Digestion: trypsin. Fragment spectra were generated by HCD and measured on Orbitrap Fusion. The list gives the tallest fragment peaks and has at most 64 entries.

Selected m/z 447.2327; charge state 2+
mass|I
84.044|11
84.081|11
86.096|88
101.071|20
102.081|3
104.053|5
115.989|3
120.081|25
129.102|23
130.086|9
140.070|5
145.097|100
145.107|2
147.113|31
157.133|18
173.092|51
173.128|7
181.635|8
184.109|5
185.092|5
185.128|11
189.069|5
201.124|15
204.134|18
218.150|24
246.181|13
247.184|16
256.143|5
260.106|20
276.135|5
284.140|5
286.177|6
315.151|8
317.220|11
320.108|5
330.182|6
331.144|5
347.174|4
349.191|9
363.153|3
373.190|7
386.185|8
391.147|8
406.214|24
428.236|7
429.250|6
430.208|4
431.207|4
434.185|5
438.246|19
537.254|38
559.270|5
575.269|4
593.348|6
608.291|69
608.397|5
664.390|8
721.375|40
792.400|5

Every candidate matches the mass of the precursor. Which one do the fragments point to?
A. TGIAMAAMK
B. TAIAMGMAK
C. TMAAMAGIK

The peptide is TAIAMGMAK (B).

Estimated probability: 99%
Peak identities:
ion	m/z
imm K-NH3	84.08
imm L/I	86.10
imm M	104.05
y_1-H2O+	129.10
y_1-NH3+	130.09
a_2+	145.10
y_1+	147.11
int AI-CO	157.13
b_2+	173.09
int AI	185.13
int MG	189.07
y_2-NH3+	201.12
y_2+	218.15
int AMG	260.11
b_3+	286.18
int MGM	320.11
y_3+	349.19
int IAMG	373.19
int AMGM	391.15
y_4+	406.21
y_5+	537.25
y_6+	608.29
y_7+	721.38